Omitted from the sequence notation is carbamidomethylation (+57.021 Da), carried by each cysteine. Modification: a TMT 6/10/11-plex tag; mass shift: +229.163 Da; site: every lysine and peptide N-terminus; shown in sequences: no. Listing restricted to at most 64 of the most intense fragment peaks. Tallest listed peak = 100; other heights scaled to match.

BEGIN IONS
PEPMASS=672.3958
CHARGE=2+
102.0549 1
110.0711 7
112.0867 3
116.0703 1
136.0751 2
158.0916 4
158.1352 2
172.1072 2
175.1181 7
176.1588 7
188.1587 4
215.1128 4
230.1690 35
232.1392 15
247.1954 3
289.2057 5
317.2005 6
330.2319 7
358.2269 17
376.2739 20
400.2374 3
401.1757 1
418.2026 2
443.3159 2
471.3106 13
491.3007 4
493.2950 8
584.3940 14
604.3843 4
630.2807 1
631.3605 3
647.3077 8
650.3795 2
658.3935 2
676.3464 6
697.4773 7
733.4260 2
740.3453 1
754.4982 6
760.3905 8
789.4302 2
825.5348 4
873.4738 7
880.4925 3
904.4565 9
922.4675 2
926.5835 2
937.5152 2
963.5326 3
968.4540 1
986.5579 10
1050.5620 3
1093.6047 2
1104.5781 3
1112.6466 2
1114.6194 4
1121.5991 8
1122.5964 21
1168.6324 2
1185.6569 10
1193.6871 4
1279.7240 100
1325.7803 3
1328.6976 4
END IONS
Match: QLLIGATGEGR (prob. 99%)
Modified residues: only the fixed ones
Explained intensity: 39%
Protein: Neurexin-4 (NEMVEDRAFT_v1g240263, A7RRW5)
Measured neutral mass: 1342.777 Da
Residues whose order the peaks leave open: G8-E9
Marked peaks: 175.1181 = y1, 232.1392 = y2, 418.2026 = y4, 647.3077 = y7, 760.3905 = y8, 873.4738 = y9, 986.5579 = y10, 358.2269 = b1, 471.3106 = b2, 584.3940 = b3, 697.4773 = b4, 754.4982 = b5, 825.5348 = b6, 926.5835 = b7, 1112.6466 = b9, 158.0916 = y1-NH3, 215.1128 = y2-NH3, 401.1757 = y4-NH3, 630.2807 = y7-NH3, 330.2319 = a1, 443.3159 = a2, 102.0549 = imm(E), 112.0867 = imm(R-NH3), 230.1690 = tag ion

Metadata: The biological source of the sample is Nematostella vectensis. Conditions of this sample: material: decellularized mesoglea (extracellular matrix). The protease here was trypsin. The mass spectrometer used for acquisition was Q Exactive.